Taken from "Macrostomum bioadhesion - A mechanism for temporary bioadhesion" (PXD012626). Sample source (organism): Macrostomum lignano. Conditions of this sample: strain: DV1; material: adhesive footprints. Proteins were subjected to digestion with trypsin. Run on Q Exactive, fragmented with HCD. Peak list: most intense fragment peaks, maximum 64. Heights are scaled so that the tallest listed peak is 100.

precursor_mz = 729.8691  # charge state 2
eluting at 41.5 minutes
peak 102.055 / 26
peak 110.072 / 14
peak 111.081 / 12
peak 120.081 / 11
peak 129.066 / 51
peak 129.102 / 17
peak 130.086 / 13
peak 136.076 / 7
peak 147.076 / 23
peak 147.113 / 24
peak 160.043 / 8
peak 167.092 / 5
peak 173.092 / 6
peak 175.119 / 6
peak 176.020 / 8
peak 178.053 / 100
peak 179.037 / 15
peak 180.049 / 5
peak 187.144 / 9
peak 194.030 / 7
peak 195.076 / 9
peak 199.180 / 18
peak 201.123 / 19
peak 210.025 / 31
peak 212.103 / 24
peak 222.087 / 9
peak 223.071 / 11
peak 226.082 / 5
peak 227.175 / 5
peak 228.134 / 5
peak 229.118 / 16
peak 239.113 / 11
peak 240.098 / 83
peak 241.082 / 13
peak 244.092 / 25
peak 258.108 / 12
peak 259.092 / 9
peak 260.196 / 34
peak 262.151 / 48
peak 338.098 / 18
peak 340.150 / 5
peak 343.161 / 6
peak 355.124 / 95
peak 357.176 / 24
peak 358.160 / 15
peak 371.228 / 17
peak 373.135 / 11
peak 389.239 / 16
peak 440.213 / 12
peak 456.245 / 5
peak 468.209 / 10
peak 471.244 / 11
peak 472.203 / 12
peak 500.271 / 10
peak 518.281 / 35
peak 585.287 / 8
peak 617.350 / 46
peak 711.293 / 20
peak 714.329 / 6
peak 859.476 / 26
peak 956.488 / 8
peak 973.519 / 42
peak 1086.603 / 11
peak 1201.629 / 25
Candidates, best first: {"EQDLNEIVEELK": "firm"}
Modifications: none | Chemical formula: C62H103N15O25 | Monoisotopic mass: 1457.7250 Da | Precursor error: -0.9 ppm | Matched intensity: 60% | Bonds covered: 9 of 11 | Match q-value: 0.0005 | Neutral mass: 1457.724 Da
Explained peaks:
- y1, 147.11
- y2, 260.20
- y3, 389.24
- y4, 518.28
- y5, 617.35
- y7, 859.48
- y8, 973.52
- y9, 1086.60
- y10, 1201.63
- b2, 258.11
- b3, 373.14
- y1-H2O, 129.10
- y1-NH3, 130.09
- y3-H2O, 371.23
- y4-H2O, 500.27
- y8-NH3, 956.49
- b2-H2O, 240.10
- b2-NH3, 241.08
- b3-H2O, 355.12
- b4-H2O, 468.21
- b6-H2O, 711.29
- a1, 102.06
- internal DL-CO, 201.12
- internal LN, 228.13
- internal DL, 229.12
- internal QD, 244.09
- internal EE, 259.09
- internal VEE-H2O, 340.15
- internal DLN, 343.16
- internal QDL, 357.18
- internal VEE, 358.16
- internal NEIV, 456.25
- internal EIVE, 471.24
- internal DLNE, 472.20